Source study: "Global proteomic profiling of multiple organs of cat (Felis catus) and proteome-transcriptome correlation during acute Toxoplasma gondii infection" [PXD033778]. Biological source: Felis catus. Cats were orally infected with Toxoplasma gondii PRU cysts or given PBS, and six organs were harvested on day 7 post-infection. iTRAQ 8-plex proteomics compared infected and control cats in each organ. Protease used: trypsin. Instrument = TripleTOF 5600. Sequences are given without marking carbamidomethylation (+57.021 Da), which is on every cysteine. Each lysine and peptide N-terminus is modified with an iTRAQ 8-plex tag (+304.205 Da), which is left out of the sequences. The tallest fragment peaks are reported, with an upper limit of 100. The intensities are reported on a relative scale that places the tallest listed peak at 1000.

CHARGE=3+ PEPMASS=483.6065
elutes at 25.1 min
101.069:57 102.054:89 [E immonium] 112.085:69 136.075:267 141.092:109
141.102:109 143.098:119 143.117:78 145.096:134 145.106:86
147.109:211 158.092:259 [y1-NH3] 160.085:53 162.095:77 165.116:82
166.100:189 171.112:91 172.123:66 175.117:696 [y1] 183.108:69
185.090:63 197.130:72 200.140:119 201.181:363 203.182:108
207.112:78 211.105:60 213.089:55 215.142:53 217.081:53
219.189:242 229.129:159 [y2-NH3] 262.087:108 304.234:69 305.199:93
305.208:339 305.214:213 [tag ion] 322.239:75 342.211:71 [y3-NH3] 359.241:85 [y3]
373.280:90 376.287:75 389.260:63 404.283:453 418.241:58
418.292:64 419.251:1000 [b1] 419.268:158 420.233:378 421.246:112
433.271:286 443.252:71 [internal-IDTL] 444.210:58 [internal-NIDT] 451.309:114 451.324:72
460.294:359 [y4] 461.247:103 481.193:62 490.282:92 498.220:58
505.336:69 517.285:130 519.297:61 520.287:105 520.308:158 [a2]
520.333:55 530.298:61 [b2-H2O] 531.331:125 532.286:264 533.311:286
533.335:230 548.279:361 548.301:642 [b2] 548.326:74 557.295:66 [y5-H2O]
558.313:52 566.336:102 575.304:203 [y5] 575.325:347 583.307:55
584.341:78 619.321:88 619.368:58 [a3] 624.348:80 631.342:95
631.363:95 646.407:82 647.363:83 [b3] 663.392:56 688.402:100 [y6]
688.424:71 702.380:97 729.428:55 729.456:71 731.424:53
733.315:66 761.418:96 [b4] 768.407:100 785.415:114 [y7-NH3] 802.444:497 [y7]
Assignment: NEVNIDTLAR
Confidence: near certain, 99%
Formula: C54[13C]7H105N18[15N]O21
Precursor mass error: +2.7 ppm
Bond coverage: 8 of 9
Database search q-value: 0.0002
Source protein: ER membrane protein complex subunit 1 (EMC1, A0ABI7ZPV3)
Position in protein: 540-549